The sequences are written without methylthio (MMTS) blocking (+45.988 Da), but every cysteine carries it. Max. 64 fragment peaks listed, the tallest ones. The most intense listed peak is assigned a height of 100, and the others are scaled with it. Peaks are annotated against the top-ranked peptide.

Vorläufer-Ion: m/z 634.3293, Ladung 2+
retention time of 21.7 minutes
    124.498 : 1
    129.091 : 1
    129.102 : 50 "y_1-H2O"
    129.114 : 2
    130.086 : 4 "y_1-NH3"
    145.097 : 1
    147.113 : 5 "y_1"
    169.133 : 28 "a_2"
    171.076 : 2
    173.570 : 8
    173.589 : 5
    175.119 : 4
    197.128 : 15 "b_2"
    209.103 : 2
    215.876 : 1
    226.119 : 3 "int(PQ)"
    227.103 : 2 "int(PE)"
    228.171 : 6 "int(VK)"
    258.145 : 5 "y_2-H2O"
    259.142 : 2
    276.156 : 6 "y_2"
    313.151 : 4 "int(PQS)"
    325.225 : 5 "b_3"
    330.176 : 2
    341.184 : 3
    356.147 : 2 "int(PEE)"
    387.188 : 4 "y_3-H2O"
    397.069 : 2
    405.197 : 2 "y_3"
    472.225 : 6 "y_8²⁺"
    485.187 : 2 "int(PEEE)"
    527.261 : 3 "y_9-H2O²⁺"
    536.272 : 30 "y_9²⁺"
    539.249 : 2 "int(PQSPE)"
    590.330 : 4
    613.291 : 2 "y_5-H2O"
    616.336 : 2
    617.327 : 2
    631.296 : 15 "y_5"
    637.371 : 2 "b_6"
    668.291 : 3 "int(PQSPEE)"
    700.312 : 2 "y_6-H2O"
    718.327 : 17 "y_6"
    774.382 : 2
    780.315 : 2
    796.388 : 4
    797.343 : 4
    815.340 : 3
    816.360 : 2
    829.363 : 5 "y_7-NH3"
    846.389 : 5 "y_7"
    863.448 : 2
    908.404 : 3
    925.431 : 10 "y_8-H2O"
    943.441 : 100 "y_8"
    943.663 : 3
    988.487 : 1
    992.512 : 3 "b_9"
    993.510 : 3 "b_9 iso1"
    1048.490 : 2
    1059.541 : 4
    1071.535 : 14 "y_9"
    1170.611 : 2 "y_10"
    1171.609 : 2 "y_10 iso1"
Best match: PVKPQSPEEEK
Reliability: confident
Alternative assignments: nothing close
Molecular formula: C55H90N14O20
Calculated monoisotopic mass: 1266.6456 Da
Explained intensity: 83%
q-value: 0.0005
Protein: Zinc transporter SLC39A7 (Slc39a7, Q31125)
Species: Mus musculus
Termini: one end was not made by the enzyme
Stretches of unproven order: P7-E8

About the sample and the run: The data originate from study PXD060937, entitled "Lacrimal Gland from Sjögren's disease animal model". This one is from Mus musculus. Sample conditions: material: lacrimal gland; strain: BALB/c; health: healthy control; time: 38 weeks of age; extract: urea lysate, S-Trap tryptic digest. Digestion: trypsin. Spectra from Orbitrap Fusion ETD, fragmentation method HCD.